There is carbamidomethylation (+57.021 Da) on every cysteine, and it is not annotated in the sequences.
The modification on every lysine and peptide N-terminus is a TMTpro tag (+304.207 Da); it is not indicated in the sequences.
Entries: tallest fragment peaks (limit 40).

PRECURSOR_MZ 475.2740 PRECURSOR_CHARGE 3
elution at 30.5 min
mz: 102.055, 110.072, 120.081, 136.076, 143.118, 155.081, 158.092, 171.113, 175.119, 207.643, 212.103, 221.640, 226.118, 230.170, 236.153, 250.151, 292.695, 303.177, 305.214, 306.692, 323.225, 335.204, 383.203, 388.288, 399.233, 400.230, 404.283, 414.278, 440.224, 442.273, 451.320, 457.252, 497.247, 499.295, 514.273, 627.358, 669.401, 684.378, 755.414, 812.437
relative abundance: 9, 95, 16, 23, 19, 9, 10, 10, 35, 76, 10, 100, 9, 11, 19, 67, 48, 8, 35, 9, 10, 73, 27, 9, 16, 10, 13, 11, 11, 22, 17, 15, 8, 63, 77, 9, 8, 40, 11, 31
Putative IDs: {"HGLGAGLGGPGAR": 0.99}
PTMs: only the fixed ones; Chemical formula: C55[13C]7H103N19[15N]2O17; Calculated mass: 1422.8016 Da; Protein match: DDB1- and CUL4-associated factor 10 (DCAF10, Q5QP82); Taxon: Homo sapiens; Observed mass: 1422.800 Da
Matched peaks: {"immonium H": 110.07, "internal-GL-CO": 143.12, "internal-GP": 155.08, "y1-NH3": 158.09, "internal-GL": 171.11, "y1": 175.12, "internal-GGP": 212.10, "b1++": 221.64, "internal-PGA": 226.12, "b2++": 250.15, "y3": 303.18, "cleaved tag": 305.21, "b3++": 306.69, "b4++": 335.20, "y4-NH3": 383.20, "b6++": 399.23, "y4": 400.23, "a1": 414.28, "y5-NH3": 440.22, "b1": 442.27, "y5": 457.25, "y6-NH3": 497.25, "b2": 499.30, "y6": 514.27, "y7": 627.36, "b4": 669.40, "y8": 684.38, "y9": 755.41, "y10": 812.44}

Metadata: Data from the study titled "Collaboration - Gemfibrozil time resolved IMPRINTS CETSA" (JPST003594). The sample is from Homo sapiens. The sample: strain: PC3; fraction: 12. The proteins had been digested by trypsin. Fragmentation by HCD; spectra measured on Q Exactive.